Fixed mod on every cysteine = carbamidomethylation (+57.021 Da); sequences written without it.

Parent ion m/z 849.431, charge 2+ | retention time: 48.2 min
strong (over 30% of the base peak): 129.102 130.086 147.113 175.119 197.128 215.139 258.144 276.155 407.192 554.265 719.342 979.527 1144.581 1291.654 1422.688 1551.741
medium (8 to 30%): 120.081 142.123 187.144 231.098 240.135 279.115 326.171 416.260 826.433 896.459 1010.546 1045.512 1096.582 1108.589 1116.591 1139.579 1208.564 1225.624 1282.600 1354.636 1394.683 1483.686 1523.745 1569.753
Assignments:
y1 +K 147.113
y2 +E 276.155
y3 +M 407.192
y4 +F 554.265
y9 1096.582
y10 +E 1225.624
y12 +EE 1483.686
b2 +LT 215.139
b9 1045.512
b10 +V 1144.581
b11 +F 1291.654
b12 +M 1422.688
b13 +E 1551.741
y1-H2O 129.102
y1-NH3 130.086
y2-H2O 258.144
b2-H2O 197.128
b3-H2O 326.171
a2 187.144
a10 1116.591
a13 1523.745
TE internal 231.098
FM internal 279.115
F immonium 120.081
Possible identities: {"LTEEESSRLVFMEK": "very likely"}
Modified residues: none; Monoisotopic mass: 1696.8342 Da; Backbone bonds with an ion: 8 of 13; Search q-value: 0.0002; Observed mass: 1696.847 Da

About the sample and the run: The sample comes from Microbacterium sp. Experimental condition: strain: HG3. The proteins had been digested by trypsin. Tandem mass spectra were obtained on Q Exactive HF.